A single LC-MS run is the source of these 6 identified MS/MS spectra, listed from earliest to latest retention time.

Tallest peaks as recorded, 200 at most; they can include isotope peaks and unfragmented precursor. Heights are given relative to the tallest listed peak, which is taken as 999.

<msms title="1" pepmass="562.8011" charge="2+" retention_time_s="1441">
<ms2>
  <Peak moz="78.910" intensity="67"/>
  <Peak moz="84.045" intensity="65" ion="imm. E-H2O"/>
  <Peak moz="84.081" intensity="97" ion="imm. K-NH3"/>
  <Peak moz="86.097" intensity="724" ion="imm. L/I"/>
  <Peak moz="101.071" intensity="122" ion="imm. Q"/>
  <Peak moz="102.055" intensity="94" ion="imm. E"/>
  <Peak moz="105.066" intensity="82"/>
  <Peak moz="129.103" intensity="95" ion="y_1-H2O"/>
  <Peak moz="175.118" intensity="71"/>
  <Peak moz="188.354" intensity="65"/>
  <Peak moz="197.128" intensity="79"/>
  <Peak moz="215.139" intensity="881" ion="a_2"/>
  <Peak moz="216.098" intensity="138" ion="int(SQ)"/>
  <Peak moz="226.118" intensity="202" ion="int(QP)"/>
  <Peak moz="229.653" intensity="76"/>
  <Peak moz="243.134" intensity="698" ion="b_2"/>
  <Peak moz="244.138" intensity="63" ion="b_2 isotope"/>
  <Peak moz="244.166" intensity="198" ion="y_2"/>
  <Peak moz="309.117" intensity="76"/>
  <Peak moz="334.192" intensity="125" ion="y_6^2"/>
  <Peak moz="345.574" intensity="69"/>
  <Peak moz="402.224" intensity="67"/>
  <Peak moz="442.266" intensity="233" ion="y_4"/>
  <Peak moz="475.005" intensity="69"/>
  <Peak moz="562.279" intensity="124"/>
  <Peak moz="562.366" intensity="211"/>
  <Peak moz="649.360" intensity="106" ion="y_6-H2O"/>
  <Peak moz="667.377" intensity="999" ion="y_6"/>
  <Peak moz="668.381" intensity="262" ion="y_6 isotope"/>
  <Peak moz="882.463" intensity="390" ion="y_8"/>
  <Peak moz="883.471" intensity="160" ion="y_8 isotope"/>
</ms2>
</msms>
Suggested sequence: LESQPQPTPK (90%)
Modifications: none; Precursor mass error: +0.3 ppm; Backbone bonds with an ion: 4 of 9; Source protein: Flagellar motor switch protein FliN (BATR1942_05960, A0ABN3Z8Y2); Position in protein: 254-263

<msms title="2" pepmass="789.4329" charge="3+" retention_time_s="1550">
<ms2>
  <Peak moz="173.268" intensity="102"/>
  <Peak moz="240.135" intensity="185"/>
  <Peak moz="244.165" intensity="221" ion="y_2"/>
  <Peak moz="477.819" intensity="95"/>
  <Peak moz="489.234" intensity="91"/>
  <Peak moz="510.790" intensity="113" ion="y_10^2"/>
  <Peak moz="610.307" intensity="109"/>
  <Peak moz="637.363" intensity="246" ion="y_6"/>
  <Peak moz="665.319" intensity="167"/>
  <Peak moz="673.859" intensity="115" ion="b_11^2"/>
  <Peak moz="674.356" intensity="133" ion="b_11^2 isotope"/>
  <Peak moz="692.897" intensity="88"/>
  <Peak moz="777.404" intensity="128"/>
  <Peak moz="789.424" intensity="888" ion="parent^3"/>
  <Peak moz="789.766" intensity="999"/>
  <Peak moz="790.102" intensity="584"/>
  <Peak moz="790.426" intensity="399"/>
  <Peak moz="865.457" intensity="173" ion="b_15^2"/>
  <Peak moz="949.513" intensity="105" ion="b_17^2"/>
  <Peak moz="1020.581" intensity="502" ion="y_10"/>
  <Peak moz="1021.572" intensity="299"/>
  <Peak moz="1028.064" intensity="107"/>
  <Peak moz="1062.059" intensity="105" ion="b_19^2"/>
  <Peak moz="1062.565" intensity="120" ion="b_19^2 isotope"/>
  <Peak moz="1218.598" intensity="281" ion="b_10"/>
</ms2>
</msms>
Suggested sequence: VRKQDVEAYEKPSAKPAPQPK (90%)
Modifications: none; Precursor mass error: +0.6 ppm; Backbone bonds with an ion: 5 of 20; Source protein: Dihydrolipoyllysine-residue succinyltransferase component of 2-oxoglutarate dehydrogenase complex (BATR1942_08350, A0ABM5LXY8); Position in protein: 151-171

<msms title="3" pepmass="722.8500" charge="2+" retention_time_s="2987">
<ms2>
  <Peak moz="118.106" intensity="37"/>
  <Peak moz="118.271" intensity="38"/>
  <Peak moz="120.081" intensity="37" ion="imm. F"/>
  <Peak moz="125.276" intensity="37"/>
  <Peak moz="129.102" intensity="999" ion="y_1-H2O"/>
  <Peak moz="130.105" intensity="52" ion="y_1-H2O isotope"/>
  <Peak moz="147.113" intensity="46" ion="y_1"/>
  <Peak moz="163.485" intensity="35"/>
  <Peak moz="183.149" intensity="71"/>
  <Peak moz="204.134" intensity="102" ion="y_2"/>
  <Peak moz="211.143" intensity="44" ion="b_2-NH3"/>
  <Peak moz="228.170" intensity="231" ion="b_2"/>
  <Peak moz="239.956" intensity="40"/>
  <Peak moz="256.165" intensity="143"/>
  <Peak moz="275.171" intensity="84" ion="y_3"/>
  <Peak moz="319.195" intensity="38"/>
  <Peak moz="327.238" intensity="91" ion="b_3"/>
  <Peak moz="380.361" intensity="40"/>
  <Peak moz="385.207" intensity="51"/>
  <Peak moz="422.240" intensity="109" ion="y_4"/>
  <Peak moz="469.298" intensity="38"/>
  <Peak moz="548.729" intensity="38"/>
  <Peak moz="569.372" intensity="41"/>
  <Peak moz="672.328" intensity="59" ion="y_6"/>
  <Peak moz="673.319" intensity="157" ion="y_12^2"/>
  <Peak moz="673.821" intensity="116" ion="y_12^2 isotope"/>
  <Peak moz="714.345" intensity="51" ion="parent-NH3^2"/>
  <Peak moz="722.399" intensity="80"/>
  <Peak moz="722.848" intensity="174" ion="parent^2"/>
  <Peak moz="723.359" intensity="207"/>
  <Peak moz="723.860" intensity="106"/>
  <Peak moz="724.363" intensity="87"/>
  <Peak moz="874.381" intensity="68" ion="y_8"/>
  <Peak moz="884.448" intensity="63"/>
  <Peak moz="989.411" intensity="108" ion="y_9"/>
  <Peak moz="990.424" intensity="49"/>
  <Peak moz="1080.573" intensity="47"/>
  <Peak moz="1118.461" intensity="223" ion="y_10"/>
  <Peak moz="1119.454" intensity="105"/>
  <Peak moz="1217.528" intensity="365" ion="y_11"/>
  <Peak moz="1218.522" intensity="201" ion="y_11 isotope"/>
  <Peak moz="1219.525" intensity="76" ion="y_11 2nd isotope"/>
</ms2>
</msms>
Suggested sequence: VKVEDSDSYFAGK (99%)
Modifications: none; Precursor mass error: -1.9 ppm; Backbone bonds with an ion: 10 of 12; Source protein: DNA ligase (ligA, A0ABN3Z7M8); Position in protein: 586-598

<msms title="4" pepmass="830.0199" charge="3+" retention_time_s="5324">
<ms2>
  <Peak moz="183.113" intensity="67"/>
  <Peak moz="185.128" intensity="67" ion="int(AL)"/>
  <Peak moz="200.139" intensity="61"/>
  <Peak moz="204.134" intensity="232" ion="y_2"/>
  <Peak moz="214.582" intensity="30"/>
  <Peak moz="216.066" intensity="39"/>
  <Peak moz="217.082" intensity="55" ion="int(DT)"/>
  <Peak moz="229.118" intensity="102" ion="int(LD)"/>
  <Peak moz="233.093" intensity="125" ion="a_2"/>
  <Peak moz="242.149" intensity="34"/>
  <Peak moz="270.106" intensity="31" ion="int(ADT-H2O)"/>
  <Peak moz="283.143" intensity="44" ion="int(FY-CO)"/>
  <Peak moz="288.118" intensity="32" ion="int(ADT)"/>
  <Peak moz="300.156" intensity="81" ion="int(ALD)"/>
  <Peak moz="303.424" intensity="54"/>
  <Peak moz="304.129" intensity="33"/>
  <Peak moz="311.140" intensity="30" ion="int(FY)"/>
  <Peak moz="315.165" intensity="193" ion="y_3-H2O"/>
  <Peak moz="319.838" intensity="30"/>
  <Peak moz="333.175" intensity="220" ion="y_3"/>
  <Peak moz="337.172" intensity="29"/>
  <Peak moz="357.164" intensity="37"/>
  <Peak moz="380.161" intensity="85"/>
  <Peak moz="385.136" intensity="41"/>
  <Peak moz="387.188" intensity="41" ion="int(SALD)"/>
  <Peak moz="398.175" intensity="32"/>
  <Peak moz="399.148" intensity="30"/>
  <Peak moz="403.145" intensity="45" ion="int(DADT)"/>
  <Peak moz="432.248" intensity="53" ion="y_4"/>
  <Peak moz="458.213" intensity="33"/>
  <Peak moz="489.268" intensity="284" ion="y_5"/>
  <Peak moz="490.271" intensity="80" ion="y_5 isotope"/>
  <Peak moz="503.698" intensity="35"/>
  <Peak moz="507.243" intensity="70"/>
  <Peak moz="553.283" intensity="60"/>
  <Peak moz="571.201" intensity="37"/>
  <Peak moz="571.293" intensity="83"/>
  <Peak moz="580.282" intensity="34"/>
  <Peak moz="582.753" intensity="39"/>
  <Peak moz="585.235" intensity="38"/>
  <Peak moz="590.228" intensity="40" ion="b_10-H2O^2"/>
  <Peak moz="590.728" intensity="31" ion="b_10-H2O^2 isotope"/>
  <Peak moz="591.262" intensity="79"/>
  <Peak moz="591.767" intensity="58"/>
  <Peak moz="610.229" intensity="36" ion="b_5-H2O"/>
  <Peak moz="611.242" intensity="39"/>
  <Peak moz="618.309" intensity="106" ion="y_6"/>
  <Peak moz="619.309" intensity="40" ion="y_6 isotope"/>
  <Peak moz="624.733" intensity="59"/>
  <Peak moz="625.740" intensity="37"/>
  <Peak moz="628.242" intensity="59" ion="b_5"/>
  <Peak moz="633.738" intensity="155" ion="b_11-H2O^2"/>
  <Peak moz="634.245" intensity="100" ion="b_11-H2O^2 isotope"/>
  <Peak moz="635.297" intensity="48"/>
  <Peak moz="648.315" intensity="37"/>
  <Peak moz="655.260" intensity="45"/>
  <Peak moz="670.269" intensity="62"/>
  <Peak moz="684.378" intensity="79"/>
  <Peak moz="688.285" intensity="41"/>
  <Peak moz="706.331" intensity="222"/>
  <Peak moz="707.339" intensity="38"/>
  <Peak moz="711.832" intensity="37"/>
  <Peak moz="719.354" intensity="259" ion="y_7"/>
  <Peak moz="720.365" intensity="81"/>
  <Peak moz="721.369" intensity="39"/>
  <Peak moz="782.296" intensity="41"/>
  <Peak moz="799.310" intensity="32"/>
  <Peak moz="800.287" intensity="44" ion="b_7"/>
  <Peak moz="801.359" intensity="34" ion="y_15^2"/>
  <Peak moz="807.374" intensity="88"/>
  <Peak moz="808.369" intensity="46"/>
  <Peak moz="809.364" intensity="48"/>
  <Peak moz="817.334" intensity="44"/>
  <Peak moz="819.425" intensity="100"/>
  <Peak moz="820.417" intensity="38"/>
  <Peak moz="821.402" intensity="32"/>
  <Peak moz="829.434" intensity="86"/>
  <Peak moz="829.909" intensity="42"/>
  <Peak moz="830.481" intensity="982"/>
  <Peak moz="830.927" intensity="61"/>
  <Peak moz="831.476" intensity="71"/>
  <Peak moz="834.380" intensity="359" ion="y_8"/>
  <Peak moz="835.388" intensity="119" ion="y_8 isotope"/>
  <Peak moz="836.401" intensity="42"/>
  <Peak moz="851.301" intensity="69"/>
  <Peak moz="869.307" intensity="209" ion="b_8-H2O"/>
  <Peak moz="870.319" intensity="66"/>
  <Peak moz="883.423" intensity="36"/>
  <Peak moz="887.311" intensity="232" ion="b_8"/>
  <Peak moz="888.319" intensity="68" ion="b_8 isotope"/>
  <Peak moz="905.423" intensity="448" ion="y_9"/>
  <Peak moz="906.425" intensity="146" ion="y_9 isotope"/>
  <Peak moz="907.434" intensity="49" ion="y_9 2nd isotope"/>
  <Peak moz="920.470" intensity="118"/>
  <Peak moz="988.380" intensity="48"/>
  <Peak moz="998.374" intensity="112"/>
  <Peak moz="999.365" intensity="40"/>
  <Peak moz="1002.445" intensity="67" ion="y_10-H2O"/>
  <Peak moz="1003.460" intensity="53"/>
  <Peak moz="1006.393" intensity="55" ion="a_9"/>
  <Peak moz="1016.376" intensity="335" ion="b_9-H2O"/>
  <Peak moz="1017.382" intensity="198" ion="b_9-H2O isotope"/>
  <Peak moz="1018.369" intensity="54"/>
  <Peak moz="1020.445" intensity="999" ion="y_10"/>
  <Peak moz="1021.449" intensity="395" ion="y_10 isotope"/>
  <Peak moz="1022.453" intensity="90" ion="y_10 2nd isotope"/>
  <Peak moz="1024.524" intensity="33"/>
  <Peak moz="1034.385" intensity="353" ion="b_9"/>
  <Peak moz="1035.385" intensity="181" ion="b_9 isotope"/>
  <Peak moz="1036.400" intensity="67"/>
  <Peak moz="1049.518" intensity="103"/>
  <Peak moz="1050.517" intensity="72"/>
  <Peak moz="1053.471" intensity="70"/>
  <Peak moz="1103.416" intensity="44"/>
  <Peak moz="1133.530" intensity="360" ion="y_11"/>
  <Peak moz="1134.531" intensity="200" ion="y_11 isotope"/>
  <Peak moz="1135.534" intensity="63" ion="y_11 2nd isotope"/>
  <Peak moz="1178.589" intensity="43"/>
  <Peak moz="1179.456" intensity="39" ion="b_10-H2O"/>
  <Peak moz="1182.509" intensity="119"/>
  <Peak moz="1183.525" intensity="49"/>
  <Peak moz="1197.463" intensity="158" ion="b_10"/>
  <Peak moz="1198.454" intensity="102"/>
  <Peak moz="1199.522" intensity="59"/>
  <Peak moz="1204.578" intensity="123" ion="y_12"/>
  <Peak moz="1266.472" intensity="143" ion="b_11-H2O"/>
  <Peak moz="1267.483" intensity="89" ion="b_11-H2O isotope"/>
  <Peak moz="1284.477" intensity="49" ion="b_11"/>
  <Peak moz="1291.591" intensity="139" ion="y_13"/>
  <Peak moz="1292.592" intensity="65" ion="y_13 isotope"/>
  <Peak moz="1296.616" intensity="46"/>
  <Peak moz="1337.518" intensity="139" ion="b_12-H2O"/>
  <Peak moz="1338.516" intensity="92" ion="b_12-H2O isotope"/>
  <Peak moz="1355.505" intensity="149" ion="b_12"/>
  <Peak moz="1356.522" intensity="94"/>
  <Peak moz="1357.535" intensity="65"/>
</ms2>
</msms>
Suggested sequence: EMTHEDGSFYSALDADTEGVEGK (99%)
Modifications: none; Precursor mass error: -0.2 ppm; Backbone bonds with an ion: 16 of 22; Source protein: Spermatogenesis-associated protein 20-like TRX domain-containing protein (BATR1942_18470, A0ABM5M3A2); Position in protein: 307-329

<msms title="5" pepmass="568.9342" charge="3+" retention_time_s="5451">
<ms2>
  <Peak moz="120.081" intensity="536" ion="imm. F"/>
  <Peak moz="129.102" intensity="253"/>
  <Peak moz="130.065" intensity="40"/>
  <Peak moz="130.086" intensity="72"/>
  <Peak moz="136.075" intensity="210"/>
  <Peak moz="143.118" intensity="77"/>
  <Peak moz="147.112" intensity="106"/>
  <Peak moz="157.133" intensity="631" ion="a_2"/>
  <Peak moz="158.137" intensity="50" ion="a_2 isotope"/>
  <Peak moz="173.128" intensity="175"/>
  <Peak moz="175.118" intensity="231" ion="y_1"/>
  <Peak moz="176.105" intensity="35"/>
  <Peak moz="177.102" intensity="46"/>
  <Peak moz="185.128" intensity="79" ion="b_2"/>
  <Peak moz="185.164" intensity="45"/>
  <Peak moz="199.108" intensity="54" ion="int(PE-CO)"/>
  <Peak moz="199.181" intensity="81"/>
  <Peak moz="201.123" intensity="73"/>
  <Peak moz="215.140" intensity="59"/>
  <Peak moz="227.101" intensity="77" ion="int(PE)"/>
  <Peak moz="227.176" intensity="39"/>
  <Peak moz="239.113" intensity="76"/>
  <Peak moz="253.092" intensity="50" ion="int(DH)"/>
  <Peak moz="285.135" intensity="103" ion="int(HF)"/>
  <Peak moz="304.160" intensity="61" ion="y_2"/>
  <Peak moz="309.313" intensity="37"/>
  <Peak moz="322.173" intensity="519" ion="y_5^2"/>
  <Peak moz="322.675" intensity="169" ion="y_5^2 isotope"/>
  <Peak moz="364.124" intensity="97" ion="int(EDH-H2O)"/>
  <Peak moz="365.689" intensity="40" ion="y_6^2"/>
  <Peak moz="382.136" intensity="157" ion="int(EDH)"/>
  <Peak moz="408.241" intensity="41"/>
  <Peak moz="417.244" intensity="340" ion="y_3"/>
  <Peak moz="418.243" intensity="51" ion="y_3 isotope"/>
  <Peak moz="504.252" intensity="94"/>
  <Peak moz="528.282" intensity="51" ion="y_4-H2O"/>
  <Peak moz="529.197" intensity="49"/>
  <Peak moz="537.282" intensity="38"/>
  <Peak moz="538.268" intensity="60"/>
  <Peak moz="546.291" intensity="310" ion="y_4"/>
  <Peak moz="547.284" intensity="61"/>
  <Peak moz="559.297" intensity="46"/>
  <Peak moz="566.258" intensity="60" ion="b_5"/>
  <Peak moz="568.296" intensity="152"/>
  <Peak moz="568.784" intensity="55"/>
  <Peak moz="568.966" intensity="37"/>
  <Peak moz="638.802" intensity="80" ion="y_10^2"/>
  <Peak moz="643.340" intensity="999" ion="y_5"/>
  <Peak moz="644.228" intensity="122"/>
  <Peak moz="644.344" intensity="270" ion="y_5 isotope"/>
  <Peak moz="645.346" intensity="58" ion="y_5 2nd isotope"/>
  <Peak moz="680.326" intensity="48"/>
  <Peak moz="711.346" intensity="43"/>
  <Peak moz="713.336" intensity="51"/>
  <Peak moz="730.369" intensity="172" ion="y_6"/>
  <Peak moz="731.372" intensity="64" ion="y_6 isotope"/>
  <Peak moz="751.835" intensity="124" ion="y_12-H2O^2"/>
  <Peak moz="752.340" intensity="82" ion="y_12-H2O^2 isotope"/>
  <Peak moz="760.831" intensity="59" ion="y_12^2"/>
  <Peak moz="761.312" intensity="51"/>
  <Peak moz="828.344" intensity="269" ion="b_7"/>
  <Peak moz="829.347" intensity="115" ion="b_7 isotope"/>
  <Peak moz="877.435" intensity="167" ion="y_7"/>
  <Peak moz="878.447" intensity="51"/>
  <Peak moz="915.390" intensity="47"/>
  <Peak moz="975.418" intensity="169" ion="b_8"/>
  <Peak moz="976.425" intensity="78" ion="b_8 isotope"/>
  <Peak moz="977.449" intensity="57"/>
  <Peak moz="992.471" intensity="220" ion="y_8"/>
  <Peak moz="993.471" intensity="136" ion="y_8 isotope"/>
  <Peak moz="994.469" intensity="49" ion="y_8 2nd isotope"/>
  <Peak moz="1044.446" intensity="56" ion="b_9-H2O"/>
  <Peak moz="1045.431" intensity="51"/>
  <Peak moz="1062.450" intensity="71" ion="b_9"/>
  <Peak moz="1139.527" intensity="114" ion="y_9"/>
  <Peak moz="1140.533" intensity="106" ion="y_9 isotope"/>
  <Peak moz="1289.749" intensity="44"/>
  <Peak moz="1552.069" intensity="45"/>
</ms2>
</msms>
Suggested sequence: AIEDHFDFSPELER (99%)
Modifications: none; Precursor mass error: +1.0 ppm; Backbone bonds with an ion: 11 of 13; Source protein: UTP--glucose-1-phosphate uridylyltransferase (BATR1942_15735, A0ABM5M1Q4); Position in protein: 63-76

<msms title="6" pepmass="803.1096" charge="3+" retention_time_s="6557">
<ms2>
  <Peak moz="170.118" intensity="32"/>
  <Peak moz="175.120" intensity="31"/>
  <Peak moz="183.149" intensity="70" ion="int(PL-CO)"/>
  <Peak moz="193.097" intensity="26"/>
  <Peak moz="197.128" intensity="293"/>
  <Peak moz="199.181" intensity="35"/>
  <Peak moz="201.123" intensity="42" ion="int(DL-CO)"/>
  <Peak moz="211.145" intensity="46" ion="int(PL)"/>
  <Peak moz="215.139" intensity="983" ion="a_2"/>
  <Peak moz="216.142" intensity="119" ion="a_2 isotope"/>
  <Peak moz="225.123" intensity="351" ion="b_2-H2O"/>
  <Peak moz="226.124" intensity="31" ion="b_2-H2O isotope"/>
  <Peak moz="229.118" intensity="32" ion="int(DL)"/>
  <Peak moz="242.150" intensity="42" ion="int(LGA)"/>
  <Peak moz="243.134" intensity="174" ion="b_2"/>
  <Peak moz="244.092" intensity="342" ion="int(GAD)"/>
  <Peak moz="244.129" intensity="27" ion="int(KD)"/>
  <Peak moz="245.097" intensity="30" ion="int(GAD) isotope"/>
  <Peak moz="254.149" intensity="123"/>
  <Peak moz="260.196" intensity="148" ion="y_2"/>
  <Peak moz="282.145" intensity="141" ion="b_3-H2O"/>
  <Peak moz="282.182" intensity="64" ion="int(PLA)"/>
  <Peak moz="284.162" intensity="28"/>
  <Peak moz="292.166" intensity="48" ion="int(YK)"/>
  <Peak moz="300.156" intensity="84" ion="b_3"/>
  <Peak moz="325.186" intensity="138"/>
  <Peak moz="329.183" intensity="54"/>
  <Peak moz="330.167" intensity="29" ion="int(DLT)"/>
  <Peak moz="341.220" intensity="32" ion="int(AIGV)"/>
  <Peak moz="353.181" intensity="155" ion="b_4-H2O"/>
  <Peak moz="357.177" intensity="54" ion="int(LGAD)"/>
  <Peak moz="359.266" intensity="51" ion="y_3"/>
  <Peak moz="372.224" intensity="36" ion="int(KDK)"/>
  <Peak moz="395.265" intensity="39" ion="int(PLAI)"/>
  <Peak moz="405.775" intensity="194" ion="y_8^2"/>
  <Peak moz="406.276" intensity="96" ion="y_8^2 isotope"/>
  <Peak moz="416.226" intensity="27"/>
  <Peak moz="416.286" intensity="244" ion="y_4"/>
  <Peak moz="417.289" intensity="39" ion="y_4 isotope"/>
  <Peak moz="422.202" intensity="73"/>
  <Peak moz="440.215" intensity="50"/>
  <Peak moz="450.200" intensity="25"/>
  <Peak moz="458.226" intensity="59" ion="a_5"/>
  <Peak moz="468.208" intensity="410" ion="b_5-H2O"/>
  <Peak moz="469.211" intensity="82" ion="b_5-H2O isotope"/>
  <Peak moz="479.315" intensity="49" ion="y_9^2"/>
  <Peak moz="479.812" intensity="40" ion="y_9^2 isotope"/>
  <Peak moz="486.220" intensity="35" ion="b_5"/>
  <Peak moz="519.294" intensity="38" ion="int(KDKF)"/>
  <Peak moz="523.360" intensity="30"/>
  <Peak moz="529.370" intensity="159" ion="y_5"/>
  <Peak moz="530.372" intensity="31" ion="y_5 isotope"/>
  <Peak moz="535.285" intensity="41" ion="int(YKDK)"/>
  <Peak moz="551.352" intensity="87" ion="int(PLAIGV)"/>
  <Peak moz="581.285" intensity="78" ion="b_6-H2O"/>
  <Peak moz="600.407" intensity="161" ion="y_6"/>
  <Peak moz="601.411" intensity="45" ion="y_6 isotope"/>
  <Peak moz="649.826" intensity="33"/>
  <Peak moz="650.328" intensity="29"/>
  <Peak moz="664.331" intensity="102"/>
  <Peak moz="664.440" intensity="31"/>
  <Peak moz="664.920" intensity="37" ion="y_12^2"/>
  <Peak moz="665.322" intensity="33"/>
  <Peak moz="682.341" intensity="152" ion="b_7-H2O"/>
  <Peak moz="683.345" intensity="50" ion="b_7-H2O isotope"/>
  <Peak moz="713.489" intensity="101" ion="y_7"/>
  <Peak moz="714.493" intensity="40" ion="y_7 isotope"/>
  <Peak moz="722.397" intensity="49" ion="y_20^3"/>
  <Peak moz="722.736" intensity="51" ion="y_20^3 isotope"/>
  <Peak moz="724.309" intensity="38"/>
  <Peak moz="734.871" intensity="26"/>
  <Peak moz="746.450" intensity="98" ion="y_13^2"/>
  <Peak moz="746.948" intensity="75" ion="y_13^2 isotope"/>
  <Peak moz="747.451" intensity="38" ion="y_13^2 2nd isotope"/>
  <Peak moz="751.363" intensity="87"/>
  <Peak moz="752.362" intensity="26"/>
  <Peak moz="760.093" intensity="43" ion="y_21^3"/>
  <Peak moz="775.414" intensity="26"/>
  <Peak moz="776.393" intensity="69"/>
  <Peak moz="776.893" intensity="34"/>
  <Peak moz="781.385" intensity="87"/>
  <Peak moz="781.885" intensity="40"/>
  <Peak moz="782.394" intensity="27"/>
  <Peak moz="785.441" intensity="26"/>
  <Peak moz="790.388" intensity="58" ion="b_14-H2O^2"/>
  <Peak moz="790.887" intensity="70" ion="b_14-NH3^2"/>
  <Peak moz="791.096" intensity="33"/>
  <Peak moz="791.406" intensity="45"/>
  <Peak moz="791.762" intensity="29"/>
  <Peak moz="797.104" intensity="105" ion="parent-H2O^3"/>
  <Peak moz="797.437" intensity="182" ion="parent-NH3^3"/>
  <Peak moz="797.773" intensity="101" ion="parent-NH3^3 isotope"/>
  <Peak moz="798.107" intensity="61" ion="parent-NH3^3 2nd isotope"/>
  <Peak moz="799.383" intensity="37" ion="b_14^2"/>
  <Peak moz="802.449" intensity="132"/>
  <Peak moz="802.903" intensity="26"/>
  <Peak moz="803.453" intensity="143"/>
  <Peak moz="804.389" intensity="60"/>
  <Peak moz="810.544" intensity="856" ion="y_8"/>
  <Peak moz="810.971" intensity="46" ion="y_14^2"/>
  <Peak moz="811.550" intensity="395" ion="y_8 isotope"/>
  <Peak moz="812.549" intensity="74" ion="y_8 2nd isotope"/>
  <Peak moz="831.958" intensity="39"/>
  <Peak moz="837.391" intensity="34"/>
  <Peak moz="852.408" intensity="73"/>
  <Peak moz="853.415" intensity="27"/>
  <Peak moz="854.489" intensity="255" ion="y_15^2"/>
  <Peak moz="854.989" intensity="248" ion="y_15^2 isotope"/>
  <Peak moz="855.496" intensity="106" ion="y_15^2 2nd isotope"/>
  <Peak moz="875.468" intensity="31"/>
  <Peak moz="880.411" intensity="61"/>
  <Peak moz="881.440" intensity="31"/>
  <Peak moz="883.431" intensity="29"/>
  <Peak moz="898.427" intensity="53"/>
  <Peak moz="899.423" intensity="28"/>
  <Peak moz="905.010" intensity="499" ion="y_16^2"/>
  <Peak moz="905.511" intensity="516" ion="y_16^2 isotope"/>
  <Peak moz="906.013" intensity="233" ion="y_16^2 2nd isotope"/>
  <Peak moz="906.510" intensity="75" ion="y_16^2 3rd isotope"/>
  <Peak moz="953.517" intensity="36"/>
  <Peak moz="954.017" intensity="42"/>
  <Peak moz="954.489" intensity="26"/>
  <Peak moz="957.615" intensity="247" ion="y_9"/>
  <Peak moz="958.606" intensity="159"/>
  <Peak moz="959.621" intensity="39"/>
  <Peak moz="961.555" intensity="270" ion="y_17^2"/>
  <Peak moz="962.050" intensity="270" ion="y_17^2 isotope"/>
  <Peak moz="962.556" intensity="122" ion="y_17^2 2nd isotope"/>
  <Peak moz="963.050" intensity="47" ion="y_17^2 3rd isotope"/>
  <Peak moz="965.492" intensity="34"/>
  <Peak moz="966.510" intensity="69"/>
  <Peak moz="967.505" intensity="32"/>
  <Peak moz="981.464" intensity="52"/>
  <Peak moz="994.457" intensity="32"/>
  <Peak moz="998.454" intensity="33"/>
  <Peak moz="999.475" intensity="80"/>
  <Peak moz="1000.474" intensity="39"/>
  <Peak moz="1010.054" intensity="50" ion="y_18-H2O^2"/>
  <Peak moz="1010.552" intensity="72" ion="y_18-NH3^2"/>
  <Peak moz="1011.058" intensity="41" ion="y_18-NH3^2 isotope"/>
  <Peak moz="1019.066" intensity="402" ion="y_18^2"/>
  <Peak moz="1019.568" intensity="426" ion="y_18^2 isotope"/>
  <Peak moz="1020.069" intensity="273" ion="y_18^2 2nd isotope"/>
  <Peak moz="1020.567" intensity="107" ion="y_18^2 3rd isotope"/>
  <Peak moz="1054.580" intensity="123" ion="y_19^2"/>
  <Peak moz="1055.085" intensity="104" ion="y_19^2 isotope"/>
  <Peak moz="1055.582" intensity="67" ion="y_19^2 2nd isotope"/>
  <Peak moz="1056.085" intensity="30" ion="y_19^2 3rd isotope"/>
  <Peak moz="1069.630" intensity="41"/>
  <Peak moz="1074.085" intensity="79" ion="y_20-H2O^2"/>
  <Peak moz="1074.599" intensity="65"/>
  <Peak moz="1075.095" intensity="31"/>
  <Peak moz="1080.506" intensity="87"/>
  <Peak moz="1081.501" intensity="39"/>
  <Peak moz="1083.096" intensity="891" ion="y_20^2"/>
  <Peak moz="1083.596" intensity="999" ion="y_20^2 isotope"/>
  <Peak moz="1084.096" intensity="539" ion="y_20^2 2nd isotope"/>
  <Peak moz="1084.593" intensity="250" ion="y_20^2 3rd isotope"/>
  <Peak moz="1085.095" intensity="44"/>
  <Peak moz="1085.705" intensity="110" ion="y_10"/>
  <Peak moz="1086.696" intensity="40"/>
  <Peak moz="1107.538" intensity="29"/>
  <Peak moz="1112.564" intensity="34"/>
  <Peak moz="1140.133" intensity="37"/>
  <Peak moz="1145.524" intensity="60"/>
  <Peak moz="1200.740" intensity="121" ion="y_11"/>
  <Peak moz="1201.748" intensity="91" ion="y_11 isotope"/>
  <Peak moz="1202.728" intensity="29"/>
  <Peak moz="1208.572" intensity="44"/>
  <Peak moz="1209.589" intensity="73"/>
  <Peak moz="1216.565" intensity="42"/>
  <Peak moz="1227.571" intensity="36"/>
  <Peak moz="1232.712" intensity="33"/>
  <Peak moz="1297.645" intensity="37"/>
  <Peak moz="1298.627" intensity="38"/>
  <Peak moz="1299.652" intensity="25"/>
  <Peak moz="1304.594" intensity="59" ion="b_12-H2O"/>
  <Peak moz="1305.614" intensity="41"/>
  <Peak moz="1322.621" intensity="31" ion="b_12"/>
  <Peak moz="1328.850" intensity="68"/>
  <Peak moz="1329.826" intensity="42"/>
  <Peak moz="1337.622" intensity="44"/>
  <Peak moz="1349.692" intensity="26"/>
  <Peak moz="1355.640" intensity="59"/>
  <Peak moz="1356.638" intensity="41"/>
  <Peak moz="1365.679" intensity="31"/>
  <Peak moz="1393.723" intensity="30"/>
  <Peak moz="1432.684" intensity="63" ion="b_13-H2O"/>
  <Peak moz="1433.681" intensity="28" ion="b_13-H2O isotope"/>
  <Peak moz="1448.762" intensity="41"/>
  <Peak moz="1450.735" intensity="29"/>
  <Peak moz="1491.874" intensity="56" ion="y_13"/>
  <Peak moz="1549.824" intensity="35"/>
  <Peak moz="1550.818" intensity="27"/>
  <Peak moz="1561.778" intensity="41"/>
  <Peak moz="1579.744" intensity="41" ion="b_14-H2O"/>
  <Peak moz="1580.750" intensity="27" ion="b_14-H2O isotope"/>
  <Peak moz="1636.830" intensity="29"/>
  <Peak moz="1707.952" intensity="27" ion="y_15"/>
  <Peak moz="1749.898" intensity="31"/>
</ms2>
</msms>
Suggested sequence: ELGADLTSEYKDKFPLAIGVLK (99%)
Modifications: none; Precursor mass error: +1.0 ppm; Backbone bonds with an ion: 20 of 21; Source protein: Hypoxanthine phosphoribosyltransferase (BATR1942_18950, A0ABN3ZKK4); Position in protein: 21-42

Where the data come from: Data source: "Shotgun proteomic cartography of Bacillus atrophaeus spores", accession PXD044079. Source organism: Bacillus atrophaeus ATCC 9372. Experimental condition: strain: ATCC 9372; material: spores; extract: SDS-PAGE single band, trypsin digest. Enzyme: trypsin. The instrument used was Q Exactive HF.